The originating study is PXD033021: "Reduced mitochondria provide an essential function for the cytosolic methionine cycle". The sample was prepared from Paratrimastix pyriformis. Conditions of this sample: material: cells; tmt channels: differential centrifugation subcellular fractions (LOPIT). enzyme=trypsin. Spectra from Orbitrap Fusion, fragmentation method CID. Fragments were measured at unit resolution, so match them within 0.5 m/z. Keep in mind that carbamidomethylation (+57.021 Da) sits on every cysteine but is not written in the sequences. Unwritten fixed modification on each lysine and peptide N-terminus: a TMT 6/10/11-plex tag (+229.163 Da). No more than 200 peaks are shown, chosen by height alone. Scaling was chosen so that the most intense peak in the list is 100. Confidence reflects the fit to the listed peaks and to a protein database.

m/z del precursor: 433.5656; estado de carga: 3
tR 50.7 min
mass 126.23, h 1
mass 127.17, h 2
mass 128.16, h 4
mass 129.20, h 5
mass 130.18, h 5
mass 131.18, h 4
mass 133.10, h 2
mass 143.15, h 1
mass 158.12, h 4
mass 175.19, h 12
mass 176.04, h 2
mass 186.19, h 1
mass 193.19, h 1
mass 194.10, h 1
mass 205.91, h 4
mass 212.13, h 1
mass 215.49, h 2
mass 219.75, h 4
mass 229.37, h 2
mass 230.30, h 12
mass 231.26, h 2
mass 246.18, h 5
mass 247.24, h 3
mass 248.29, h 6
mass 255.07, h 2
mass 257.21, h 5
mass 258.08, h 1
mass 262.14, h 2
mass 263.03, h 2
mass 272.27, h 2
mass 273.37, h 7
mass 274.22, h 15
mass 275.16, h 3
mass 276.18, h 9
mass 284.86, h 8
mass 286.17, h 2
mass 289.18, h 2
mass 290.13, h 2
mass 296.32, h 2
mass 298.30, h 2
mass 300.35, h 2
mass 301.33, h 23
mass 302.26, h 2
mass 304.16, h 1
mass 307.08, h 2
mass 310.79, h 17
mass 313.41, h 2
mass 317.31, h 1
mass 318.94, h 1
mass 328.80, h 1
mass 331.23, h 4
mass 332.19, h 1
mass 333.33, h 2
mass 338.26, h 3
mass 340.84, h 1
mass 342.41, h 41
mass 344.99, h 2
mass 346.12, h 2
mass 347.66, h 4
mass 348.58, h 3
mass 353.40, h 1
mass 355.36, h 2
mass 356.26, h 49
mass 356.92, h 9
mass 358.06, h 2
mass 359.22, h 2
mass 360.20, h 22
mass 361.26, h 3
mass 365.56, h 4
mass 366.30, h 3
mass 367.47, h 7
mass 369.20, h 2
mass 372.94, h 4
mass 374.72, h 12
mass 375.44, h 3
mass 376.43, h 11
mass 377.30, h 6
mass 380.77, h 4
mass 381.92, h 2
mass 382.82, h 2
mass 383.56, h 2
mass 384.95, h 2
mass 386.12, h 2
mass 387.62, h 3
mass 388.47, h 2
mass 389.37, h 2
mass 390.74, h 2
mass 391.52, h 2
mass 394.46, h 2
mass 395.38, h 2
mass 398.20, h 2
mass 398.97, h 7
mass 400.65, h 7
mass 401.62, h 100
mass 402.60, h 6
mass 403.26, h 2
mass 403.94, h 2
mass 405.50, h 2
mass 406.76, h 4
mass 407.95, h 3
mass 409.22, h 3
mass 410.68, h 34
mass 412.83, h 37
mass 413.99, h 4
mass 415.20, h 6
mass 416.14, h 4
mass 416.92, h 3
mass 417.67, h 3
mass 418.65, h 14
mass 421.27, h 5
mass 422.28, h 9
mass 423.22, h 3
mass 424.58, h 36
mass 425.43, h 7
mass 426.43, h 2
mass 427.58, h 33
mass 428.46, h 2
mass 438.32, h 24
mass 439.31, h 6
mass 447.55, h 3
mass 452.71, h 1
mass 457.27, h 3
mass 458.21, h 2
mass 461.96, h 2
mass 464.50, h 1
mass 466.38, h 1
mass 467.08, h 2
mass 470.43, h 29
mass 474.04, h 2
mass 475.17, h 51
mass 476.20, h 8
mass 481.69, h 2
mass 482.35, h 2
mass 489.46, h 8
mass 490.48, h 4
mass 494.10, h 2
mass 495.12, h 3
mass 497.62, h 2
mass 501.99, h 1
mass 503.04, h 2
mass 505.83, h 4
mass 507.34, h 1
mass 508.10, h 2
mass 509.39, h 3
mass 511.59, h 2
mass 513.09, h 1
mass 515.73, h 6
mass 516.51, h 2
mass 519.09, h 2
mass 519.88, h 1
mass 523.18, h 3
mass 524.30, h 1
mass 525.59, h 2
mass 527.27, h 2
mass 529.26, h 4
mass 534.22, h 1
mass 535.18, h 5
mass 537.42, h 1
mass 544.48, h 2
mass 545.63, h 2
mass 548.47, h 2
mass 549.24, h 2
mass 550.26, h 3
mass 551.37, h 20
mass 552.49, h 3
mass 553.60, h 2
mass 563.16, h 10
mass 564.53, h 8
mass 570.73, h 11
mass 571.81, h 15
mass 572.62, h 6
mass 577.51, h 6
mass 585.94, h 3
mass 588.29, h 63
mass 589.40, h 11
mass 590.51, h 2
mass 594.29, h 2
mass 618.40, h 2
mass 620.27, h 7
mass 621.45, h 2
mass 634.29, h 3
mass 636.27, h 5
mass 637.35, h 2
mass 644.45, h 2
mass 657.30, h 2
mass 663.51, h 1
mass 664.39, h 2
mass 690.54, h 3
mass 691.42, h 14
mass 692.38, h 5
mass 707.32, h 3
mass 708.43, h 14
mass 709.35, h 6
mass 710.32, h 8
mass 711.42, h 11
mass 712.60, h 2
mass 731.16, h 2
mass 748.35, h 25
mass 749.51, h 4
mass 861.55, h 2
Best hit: AHLCLDANR
Chance of being right: 0.99
Mods: only the fixed ones | Precursor error: -1.1 ppm | Share of listed intensity explained: 37% | Protein: Actin-binding protein F (PAPYR_115, A0ABQ8UXR4) | Taxon: Paratrimastix pyriformis | Measured neutral mass: 1297.675 Da | Peptide ends: one end was not made by the enzyme | Stretches of unproven order: A7-N8
Fragment assignments:
175.19,y1
360.20,y3
475.17,y4
588.29,y5
748.35,y6
374.72,y6^2
301.33,b1
438.32,b2
551.37,b3
276.18,b3^2
711.42,b4
356.26,b4^2
412.83,b5^2
470.43,b6^2
563.16,b8^2
422.28,y7-18^2
427.58,p-18^3
361.26,y3 M+1
439.31,b2 M+1
476.20,y4 M+1
552.49,b3 M+1
589.40,y5 M+1
712.60,b4 M+1
749.51,y6 M+1